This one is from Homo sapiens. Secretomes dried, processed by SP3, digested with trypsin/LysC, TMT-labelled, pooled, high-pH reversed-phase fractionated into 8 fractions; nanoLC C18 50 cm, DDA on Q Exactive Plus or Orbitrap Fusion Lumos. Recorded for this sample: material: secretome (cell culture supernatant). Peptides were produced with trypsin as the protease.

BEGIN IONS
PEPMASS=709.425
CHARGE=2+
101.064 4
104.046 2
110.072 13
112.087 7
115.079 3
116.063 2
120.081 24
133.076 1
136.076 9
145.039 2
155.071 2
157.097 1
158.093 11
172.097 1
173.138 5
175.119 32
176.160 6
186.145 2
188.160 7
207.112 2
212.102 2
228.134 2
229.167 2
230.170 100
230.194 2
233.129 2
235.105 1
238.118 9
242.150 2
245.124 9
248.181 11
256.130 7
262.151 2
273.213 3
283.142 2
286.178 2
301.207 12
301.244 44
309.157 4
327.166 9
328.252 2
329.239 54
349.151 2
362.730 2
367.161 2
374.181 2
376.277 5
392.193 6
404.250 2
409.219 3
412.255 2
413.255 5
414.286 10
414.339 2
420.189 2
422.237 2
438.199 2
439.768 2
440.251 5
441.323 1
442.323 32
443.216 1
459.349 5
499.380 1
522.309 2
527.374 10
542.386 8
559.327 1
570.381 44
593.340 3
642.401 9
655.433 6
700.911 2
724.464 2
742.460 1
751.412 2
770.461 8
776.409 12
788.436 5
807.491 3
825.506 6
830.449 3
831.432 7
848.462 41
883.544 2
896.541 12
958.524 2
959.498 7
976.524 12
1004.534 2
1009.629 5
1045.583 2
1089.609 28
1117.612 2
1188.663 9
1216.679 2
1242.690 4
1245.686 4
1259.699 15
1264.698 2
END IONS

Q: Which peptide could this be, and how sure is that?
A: [TMT6plex]-VLQPGTALFSR
Confidence: 99%

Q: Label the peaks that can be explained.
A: 230.170 whole tag; 329.239 b1; 570.381 b3; 301.244 a1; 848.462 y8; 175.119 y1; 442.323 b2; 1089.609 y10; 120.081 immonium F; 896.541 b7; 976.524 y9; 158.093 y1-NH3; 245.124 y2-NH3; 327.166 int(PGTA); 238.118 int(PGT-H2O); 542.386 a3; 959.498 y9-NH3; 256.130 int(PGT); 831.432 y8-NH3; 112.087 immonium R-NH3; 825.506 b6; 392.193 y3-NH3; 1009.629 b8; 440.251 int(PGTAL); 807.491 b6-H2O; 409.219 y3; 593.340 y5; 830.449 y8-H2O; 751.412 y7; 522.309 y4; 724.464 b5; 700.911 p-NH3++; 283.142 int(QPG); 286.178 int(TAL); 262.151 y2; 242.150 int(LQ)